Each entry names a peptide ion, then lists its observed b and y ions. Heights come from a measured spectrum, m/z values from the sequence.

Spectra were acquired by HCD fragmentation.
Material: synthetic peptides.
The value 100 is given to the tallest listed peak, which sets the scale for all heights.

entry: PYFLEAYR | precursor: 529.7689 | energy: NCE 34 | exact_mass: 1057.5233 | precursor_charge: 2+
mass/charge|Relative intensity|ion
175.12|17|y1
261.12|33|b2
338.18|5|y2
408.19|9|b3
409.22|16|y3
538.26|21|y4
650.32|1|b5
651.35|35|y5
798.41|100|y6
961.48|56|y7

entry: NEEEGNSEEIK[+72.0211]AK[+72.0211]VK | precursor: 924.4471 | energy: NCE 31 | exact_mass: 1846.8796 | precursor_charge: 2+
mass/charge|Relative intensity|ion
147.11|24|y1
244.09|100|b2
246.18|32|y2
373.14|56|b3
446.30|35|y3
502.18|13|b4
517.33|55|y4
559.20|5|b5
645.35|1|y10++
673.24|4|b6
673.86|1|y11++
717.45|56|y5
760.27|7|b7
802.90|1|y13++
830.53|32|y6
851.39|1|b14++
889.32|1|b8
959.58|22|y7
1018.36|4|b9
1088.62|22|y8
1131.44|2|b10
1175.65|28|y9
1289.69|11|y10
1331.56|1|b11
1346.72|39|y11
1475.76|15|y12
1604.80|5|y13
1701.78|1|b14

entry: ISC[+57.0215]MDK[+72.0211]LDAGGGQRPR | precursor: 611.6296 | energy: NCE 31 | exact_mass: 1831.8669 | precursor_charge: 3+
mass/charge|Relative intensity|ion
175.12|25|y1
201.12|41|b2
272.17|11|y2
364.20|2|y7++
399.72|71|y8++
428.27|2|y3
457.23|38|y9++
513.78|29|y10++
582.26|4|b10++
613.83|90|y11++
671.35|100|y12++
727.40|1|y7
736.87|64|y13++
798.43|19|y8
913.46|5|y9
1026.54|1|y10
1226.66|1|y11

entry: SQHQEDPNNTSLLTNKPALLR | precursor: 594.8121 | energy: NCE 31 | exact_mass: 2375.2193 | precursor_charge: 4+
mass/charge|Relative intensity|ion
175.12|100|y1
216.10|24|b2
233.16|29|y6+++
271.18|20|y7+++
285.19|6|y5++
288.20|11|y2
305.63|1|b5++
353.16|7|b3
363.15|14|b6++
401.29|2|y3
406.26|1|y7++
456.78|9|y8++
472.32|1|y4
481.22|9|b4
513.33|14|y9++
525.72|10|b9++
569.38|60|y5
569.87|12|y10++
576.24|7|b10++
603.29|5|b16+++
610.26|17|b5
613.39|35|y11++
663.91|26|y12++
675.36|1|y18+++
697.47|8|y6
720.93|14|y13++
725.28|37|b6
777.95|1|y14++
811.51|13|y7
822.34|4|b7
840.38|4|b15++
912.56|15|y8
936.38|8|b8
988.48|1|b18++
1025.65|10|y9
1050.42|4|b9
1138.73|1|y10